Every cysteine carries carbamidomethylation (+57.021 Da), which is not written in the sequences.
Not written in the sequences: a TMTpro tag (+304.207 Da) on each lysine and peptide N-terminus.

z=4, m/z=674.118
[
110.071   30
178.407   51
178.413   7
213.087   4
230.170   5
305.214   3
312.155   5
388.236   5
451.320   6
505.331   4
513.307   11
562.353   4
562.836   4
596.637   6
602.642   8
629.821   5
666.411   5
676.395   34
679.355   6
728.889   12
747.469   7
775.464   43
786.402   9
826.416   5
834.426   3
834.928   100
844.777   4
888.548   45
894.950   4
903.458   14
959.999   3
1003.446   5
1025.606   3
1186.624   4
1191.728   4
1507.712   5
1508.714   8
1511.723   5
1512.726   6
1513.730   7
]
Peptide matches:
  SLGNVIHPDVVVNGGQDQSK with a sodium ion in place of a proton (+21.982 Da); the site is not settled 90%
Species: Homo sapiens
Measured neutral mass: 2692.443 Da
Peak assignments: 110.071 immonium H, 213.087 int PD, 305.214 whole tag, 312.155 int PDV, 451.320 y1, 505.331 b2, 513.307 b7^2, 562.353 b3, 602.642 y14^3, 629.821 y9^2, 666.411 y3, 676.395 b4, 679.355 y10^2, 728.889 y11^2, 747.469 a5, 775.464 b5, 786.402 y12^2, 826.416 y13-NH3^2, 834.928 y13^2, 888.548 b6, 894.950 y14-NH3^2, 903.458 y14^2, 959.999 y15^2, 1025.606 b7

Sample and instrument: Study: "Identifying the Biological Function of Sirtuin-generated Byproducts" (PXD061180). The sample material stems from Homo sapiens. The sample: strain: HCT116; material: cell lysate; extract: soluble fraction after 48-58 °C heat gradient; multiplexed treatments: water control, O-acetyl-ADP-ribose, ADP-ribose, nicotinamide, NAD, AMP (1 mM each). The proteins were cleaved with trypsin. Tandem mass spectra were obtained on Orbitrap Fusion Lumos by means of HCD fragmentation.